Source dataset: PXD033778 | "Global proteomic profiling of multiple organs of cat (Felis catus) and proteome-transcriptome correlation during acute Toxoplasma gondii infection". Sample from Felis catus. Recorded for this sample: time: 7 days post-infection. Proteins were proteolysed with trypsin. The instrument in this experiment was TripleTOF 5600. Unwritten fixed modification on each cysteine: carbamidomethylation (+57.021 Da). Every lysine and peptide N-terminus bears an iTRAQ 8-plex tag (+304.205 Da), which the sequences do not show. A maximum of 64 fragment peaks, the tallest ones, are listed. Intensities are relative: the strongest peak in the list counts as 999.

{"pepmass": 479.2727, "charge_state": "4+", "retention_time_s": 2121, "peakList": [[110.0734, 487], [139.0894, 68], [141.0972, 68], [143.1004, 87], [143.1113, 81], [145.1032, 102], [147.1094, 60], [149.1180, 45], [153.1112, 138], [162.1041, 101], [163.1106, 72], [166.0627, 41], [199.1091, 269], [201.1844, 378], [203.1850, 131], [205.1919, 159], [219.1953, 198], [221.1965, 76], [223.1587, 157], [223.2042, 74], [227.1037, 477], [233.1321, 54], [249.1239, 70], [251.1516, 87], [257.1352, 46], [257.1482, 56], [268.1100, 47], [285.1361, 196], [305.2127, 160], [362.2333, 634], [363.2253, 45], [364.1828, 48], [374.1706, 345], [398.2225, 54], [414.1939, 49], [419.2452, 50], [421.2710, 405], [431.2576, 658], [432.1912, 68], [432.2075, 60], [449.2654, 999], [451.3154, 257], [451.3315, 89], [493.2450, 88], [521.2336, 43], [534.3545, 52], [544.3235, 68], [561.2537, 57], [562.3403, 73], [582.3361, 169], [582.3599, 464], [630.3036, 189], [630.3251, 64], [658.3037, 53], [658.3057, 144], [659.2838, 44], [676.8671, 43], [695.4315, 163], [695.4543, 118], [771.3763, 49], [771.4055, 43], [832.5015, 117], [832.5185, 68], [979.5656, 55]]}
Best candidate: GSIPEFFHIMK
Conf.: 99%
PTMs: only the fixed ones; Formula: C76[13C]14H140N20[15N]2O21S; Precursor error: -4.0 ppm; Explained intensity: 56%; Backbone bonds with an ion: 8 of 10; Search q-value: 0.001; From protein: L-aminoadipate-semialdehyde dehydrogenase-phosphopantetheinyl transferase (AASDHPPT, A0ABI7XSC1); Taxon: Felis catus; Observed mass: 1913.062 Da; Order not fixed by the main ion series: P4-F6
Peaks accounted for: 110.0734 imm H; 227.1037 int. PE; 251.1516 int. HI; 305.2127 intact tag; 362.2333 b1+; 374.1706 int. PEF; 421.2710 a2+; 431.2576 b2-H2O+; 449.2654 b2+; 451.3154 y1+; 521.2336 int. PEFF; 534.3545 a3+; 562.3403 b3+; 582.3599 y2+; 676.8671 y8++; 695.4315 y3+; 771.3763 int. PEFFHI; 832.5015 y4+; 979.5656 y5+